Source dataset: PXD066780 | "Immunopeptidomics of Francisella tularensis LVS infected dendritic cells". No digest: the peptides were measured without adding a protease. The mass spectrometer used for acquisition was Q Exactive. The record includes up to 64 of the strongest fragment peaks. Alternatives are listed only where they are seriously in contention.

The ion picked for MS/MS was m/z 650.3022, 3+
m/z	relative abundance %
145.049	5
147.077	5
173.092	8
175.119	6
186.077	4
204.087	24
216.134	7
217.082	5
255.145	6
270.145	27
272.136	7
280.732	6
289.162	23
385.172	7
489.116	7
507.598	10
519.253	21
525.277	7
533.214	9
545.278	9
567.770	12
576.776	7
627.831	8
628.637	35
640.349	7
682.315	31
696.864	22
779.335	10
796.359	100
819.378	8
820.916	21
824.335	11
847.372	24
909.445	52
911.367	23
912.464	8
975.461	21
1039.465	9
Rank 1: RDNM[+15.9949]FSGSKINYTEDR
Confidence: 90%
PTMs: oxidation on M4; Molecular formula: C80H125N25O30S; Calculated mass: 1947.8745 Da; Precursor error: +5.3 ppm; Intensity explained: 23%; Bond coverage: 7 of 15; Taxon: Mus musculus; Neutral mass: 1947.885 Da; Residues the ladder does not order: R1-D2, N3-M4, F5-G7, N11-D15
Annotated peaks: y1 175.119; b2 272.136; b4 533.214; b10-H2O^2 567.770; b10^2 576.776; y6-H2O 779.335; b7 824.335; b8-CH4SO 847.372; b8 911.367; b9-CH4SO 975.461; b9 1039.465